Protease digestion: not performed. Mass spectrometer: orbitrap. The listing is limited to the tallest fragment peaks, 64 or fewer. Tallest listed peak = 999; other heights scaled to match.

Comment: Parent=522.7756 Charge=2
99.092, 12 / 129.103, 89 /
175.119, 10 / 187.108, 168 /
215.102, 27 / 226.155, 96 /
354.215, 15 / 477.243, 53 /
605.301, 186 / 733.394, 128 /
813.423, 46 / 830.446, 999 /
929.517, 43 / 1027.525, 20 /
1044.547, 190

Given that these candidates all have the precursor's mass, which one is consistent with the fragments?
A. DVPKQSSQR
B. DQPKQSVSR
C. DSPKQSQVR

Result: A, DVPKQSSQR.

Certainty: confident
Annotation: y1 = 175.119 | a2 = 187.108 | b2 = 215.102 | PK internal = 226.155 | PKQ internal = 354.215 | y4 = 477.243 | y5 = 605.301 | y6 = 733.394 | y7-NH3 = 813.423 | y7 = 830.446 | y8 = 929.517 | p = 1044.547